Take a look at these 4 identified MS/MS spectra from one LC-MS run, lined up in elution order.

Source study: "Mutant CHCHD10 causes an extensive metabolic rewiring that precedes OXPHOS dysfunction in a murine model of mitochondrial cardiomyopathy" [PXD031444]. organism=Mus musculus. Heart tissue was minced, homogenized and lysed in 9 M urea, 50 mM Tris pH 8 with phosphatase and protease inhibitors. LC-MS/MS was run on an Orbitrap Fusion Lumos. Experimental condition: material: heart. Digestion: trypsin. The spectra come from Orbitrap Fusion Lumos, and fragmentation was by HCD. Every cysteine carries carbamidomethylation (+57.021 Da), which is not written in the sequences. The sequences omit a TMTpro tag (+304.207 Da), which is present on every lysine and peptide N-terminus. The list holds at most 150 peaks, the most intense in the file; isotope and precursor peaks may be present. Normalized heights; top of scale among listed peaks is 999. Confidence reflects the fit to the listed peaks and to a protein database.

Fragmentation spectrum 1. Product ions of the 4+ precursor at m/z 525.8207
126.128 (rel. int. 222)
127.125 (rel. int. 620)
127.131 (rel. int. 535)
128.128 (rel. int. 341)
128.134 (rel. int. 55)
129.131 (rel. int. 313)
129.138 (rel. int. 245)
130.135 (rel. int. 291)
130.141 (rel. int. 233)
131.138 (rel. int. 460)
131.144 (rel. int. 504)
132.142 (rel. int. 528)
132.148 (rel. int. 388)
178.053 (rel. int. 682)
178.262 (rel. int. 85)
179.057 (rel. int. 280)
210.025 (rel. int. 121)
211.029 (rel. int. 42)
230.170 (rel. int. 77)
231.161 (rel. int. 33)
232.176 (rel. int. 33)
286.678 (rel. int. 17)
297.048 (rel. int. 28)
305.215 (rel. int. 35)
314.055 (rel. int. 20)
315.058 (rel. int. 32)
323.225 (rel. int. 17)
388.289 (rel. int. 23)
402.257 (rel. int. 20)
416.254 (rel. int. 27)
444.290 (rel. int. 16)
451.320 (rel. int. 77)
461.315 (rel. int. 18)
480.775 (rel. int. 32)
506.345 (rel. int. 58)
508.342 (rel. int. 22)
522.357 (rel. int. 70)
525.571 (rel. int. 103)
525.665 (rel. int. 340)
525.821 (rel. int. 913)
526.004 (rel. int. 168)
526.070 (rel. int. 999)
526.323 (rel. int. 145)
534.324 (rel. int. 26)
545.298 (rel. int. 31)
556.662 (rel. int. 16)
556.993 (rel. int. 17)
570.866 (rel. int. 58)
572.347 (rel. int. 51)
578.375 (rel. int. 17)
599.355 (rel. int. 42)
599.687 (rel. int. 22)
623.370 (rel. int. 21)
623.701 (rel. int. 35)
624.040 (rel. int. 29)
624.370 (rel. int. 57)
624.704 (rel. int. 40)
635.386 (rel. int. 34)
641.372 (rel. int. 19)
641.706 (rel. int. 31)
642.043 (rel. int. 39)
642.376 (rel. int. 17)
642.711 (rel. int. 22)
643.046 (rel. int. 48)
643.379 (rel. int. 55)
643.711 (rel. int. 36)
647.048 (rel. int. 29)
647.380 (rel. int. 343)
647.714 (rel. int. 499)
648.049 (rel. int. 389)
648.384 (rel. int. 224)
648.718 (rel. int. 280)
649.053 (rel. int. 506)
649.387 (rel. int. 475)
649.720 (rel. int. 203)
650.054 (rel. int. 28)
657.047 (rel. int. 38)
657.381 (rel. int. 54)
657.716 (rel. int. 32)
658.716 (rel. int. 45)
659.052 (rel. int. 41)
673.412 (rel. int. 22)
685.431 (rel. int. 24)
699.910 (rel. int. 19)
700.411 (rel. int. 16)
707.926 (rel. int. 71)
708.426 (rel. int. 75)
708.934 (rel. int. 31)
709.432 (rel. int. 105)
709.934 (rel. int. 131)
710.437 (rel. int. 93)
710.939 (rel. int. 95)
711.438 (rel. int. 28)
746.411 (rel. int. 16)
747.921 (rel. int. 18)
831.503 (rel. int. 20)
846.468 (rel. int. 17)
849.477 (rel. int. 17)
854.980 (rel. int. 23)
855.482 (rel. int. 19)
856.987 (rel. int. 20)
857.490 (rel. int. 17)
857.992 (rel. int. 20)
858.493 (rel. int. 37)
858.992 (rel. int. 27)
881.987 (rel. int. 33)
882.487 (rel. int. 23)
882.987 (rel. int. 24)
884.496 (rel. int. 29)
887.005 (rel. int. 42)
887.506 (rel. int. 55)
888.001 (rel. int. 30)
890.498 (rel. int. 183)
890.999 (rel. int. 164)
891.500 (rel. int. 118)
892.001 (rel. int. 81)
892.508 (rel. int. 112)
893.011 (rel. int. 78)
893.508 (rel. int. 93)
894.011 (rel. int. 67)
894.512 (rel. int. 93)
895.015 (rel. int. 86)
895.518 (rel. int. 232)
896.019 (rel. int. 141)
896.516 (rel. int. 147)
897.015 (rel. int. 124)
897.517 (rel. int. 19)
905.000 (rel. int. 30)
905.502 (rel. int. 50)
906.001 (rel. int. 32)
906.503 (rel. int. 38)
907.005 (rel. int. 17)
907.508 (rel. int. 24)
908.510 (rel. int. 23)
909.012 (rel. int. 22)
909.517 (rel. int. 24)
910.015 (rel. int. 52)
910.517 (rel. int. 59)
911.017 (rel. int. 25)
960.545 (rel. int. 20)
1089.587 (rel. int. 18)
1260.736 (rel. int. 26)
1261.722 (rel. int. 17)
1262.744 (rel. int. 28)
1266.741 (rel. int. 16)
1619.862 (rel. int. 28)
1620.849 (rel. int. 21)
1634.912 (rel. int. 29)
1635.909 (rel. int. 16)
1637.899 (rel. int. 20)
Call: RQLEEEGKAK (90%)
Order taken from the database: Q2-L3, G7-K8
Assignments: 126.128 [reporter ion], 127.125 [reporter ion], 127.131 [reporter ion], 128.128 [reporter ion], 128.134 [reporter ion], 129.131 [reporter ion], 129.138 [reporter ion], 130.135 [reporter ion], 130.141 [reporter ion], 131.138 [reporter ion], 131.144 [reporter ion], 132.142 [reporter ion], 132.148 [reporter ion], 231.161 [b1++], 286.678 [b2-NH3++], 305.215 [intact tag], 416.254 [b4++], 451.320 [y1+], 461.315 [b1+], 480.775 [b5++], 506.345 [y4++], 522.357 [y2+], 525.821 [p++++], 526.070 [p++++ iso1], 526.323 [p++++ iso2], 545.298 [b6++], 570.866 [y5++], 572.347 [b2-NH3+], 635.386 [y6++], 685.431 [b3-NH3+], 699.910 [y7++], 700.411 [y7++ iso1], 831.503 [b4+], 960.545 [b5+], 1089.587 [b6+]

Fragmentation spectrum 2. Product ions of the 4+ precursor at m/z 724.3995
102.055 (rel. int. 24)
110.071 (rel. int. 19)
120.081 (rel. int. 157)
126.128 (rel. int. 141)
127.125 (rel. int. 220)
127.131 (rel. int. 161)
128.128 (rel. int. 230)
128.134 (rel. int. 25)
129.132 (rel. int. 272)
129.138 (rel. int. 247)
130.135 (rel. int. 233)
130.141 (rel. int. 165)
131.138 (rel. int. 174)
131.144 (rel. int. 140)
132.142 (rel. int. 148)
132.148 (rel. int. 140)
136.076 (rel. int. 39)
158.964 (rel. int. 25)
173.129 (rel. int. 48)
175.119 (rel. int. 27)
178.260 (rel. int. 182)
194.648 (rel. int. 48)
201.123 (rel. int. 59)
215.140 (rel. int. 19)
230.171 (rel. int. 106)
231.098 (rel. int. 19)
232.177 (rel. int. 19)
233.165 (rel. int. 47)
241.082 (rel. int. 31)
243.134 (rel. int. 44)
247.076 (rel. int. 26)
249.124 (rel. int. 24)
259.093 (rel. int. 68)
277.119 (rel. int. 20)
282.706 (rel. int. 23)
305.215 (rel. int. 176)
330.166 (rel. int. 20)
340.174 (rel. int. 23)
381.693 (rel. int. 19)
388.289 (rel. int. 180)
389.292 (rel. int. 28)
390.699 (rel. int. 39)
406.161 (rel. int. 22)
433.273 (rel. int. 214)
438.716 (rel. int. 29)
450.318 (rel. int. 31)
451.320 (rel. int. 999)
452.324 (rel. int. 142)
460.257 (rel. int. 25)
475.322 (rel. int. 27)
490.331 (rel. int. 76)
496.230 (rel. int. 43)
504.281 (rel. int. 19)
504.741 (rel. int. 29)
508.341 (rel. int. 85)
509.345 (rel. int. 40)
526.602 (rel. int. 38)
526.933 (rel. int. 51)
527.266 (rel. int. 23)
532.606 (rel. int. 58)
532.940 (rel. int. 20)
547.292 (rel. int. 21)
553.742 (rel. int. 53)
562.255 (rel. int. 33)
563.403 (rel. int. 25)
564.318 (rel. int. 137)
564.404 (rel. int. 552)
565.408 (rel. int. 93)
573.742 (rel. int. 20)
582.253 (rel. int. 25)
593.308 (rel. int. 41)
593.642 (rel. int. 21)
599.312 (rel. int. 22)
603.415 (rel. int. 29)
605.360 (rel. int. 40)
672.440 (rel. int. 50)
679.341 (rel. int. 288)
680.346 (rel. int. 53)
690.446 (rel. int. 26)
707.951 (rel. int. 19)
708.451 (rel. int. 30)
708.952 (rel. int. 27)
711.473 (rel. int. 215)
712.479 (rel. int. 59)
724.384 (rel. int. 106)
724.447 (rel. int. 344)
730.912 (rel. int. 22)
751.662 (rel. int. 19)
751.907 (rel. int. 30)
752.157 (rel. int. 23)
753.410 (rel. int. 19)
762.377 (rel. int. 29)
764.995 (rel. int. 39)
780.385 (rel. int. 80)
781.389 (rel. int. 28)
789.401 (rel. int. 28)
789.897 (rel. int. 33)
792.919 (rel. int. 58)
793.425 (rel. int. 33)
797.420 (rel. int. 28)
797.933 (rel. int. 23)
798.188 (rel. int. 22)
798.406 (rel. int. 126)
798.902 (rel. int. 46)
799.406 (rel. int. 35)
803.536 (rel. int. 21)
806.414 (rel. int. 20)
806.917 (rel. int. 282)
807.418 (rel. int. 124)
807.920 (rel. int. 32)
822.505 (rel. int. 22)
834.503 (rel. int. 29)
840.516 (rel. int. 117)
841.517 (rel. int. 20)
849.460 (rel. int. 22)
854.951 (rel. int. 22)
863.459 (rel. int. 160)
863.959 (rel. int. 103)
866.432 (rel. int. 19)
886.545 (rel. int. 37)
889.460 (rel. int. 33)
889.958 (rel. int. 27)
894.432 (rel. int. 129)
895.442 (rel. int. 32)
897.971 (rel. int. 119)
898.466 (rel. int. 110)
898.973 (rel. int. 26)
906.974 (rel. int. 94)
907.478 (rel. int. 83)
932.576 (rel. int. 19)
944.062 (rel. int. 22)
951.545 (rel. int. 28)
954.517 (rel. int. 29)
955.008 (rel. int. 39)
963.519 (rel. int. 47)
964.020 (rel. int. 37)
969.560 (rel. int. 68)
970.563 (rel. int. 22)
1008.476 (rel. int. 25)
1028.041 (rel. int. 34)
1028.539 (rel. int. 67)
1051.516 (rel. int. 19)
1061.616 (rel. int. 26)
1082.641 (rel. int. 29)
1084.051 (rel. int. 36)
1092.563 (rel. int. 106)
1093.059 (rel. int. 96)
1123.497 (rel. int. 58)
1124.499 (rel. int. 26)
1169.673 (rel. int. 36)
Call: QMDTNNDGKLSLEEFIK (99%)
Order taken from the database: G8-K9
Assignments: 102.055 [immonium E], 120.081 [immonium F], 126.128 [reporter ion], 127.125 [reporter ion], 127.131 [reporter ion], 128.128 [reporter ion], 128.134 [reporter ion], 129.132 [reporter ion], 129.138 [reporter ion], 130.135 [reporter ion], 130.141 [reporter ion], 131.138 [reporter ion], 131.144 [reporter ion], 132.142 [reporter ion], 132.148 [reporter ion], 173.129 [LS-CO internal], 201.123 [LS internal], 215.140 [LE-CO internal], 231.098 [EE-CO internal], 241.082 [EE-H2O internal], 243.134 [LE internal], 247.076 [MD internal], 249.124 [EF-CO internal], 259.093 [EE internal], 277.119 [EF internal], 282.706 [y2++], 305.215 [intact tag], 330.166 [SLE internal], 406.161 [EEF internal], 433.273 [b1+], 451.320 [y1+], 452.324 [y1+ iso1], 490.331 [GK internal], 547.292 [b2-NH3+], 564.318 [b2+], 564.404 [y2+], 565.408 [y2+ iso1], 603.415 [GKL internal], 605.360 [DGK internal], 679.341 [b3+], 680.346 [b3+ iso1], 690.446 [GKLS internal], 711.473 [y3+], 712.479 [y3+ iso1], 762.377 [b4-H2O+], 780.385 [b4+], 781.389 [b4+ iso1], 798.406 [b9-NH3++], 798.902 [b9-NH3++ iso1], 799.406 [b9-NH3++ iso2], 806.917 [b9++], 807.418 [b9++ iso1], 807.920 [b9++ iso2], 822.505 [y4-H2O+], 840.516 [y4+], 841.517 [y4+ iso1], 854.951 [b10-NH3++], 863.459 [b10++], 863.959 [b10++ iso1], 866.432 [a5+], 886.545 [y10++], 894.432 [b5+], 895.442 [b5+ iso1], 897.971 [b11-H2O++], 898.466 [b11-H2O++ iso1], 898.973 [b11-H2O++ iso2], 906.974 [b11++], 907.478 [b11++ iso1], 944.062 [y11++], 951.545 [y5-H2O+], 954.517 [b12-H2O++], 955.008 [b12-NH3++], 963.519 [b12++], 964.020 [b12++ iso1], 969.560 [y5+], 970.563 [y5+ iso1], 1008.476 [b6+], 1028.041 [b13++], 1028.539 [b13++ iso1], 1082.641 [y6+], 1084.051 [b14-NH3++], 1092.563 [b14++], 1093.059 [b14++ iso1], 1123.497 [b7+], 1124.499 [b7+ iso1], 1169.673 [y7+]

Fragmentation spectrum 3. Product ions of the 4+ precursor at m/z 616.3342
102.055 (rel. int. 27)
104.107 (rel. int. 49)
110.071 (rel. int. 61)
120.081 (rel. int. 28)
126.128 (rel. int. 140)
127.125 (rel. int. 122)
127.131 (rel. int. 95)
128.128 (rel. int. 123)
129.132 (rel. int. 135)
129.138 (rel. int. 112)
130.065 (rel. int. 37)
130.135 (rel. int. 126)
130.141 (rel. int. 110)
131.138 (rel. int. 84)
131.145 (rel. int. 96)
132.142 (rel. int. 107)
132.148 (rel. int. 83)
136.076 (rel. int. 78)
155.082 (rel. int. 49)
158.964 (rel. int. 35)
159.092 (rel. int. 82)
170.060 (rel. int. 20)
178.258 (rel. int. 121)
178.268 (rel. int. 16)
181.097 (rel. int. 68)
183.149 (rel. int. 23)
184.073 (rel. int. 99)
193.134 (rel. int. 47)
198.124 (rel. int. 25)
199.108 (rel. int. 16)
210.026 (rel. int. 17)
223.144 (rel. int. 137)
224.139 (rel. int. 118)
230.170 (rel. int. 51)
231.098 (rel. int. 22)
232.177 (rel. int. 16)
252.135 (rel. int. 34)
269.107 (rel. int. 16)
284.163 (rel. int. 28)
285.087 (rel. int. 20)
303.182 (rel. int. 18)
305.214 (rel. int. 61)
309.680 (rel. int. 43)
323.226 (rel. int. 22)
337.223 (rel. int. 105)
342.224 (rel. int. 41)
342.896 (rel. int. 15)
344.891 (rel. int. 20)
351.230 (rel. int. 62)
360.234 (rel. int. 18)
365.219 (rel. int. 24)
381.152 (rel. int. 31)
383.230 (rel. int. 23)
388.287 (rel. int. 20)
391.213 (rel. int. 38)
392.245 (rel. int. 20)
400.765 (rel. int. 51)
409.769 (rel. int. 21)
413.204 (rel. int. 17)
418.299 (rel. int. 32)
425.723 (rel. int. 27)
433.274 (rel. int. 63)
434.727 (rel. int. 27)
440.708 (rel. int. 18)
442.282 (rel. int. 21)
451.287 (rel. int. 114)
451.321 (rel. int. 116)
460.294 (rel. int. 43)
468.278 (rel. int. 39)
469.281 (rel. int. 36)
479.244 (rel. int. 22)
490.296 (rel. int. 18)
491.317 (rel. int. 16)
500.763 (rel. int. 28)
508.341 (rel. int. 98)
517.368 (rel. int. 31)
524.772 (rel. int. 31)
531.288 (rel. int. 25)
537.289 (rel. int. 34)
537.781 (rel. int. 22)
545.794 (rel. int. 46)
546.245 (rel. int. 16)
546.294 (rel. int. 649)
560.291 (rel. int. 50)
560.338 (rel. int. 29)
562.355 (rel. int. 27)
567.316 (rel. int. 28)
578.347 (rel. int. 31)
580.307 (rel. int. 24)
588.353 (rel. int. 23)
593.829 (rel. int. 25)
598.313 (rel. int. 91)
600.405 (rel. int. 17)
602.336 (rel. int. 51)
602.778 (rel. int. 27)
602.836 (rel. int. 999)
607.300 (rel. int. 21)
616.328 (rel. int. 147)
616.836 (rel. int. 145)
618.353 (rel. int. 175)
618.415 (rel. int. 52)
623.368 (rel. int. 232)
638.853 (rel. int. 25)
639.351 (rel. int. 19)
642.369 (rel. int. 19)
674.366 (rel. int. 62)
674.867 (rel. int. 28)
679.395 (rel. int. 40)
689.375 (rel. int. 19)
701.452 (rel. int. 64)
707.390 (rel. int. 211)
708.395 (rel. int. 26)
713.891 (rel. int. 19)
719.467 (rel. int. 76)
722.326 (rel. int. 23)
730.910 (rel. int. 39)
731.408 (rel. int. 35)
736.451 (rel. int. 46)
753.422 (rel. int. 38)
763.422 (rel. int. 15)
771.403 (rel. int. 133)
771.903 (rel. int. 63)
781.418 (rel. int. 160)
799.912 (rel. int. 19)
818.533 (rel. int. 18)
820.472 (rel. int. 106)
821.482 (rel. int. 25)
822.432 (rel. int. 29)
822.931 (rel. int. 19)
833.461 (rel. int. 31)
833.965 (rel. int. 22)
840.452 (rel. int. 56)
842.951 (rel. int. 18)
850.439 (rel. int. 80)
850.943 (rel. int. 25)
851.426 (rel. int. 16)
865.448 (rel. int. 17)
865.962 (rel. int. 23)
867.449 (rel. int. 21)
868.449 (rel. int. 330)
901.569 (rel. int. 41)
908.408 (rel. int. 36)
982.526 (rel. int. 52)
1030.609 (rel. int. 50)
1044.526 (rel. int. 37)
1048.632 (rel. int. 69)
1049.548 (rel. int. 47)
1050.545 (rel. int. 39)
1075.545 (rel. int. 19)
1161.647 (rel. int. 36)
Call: SVSELPIMHQDWLNGK (90%)
Order taken from the database: P6-I7, H9-Q10, W12-N14
Assignments: 102.055 [immonium E], 110.071 [immonium H], 126.128 [reporter ion], 127.125 [reporter ion], 127.131 [reporter ion], 128.128 [reporter ion], 129.132 [reporter ion], 129.138 [reporter ion], 130.135 [reporter ion], 130.141 [reporter ion], 131.138 [reporter ion], 131.145 [reporter ion], 132.142 [reporter ion], 132.148 [reporter ion], 159.092 [immonium W], 303.182 [y3-NH3++], 305.214 [intact tag], 392.245 [b1+], 451.321 [y1+], 491.317 [b2+], 508.341 [y2+], 560.338 [b3-H2O+], 578.347 [b3+], 679.395 [a4+], 689.375 [b4-H2O+], 707.390 [b4+], 708.395 [b4+ iso1], 713.891 [b10++], 771.403 [b11++], 771.903 [b11++ iso1], 820.472 [b5+], 821.482 [b5+ iso1], 1030.609 [b7+], 1161.647 [b8+]

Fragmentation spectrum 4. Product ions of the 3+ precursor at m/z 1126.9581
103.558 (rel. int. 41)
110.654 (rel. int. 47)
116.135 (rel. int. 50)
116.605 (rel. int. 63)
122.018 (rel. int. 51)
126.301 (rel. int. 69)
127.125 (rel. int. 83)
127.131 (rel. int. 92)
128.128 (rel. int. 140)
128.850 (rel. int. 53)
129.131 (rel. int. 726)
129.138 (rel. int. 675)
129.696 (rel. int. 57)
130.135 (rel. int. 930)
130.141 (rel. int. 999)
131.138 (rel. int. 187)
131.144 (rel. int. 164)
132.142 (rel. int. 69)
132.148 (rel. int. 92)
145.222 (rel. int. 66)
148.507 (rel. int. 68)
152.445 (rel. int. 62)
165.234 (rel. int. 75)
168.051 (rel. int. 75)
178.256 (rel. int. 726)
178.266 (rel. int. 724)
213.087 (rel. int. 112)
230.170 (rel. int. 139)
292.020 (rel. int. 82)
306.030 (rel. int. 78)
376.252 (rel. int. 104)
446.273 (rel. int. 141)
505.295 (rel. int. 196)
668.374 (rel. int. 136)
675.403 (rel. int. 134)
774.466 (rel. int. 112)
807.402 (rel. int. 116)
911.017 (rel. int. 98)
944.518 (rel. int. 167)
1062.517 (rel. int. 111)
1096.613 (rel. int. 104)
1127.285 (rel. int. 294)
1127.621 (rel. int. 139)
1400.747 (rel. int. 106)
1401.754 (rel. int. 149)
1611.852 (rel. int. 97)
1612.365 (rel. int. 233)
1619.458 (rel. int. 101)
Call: AEIGVIEGDKEAASPGLMTVLQDTLGR (90%)
Order taken from the database: I3-G4, I6-A12, A13-S14, P15-D23, T24-R27
Assignments: 127.125 [reporter ion], 127.131 [reporter ion], 128.128 [reporter ion], 129.131 [reporter ion], 129.138 [reporter ion], 130.135 [reporter ion], 130.141 [reporter ion], 131.138 [reporter ion], 131.144 [reporter ion], 132.142 [reporter ion], 132.148 [reporter ion], 376.252 [b1+], 446.273 [y4+], 505.295 [b2+], 675.403 [b4+], 774.466 [b5+], 911.017 [b12++], 1400.747 [y13+], 1401.754 [y13+ iso1], 1611.852 [y16-H2O+]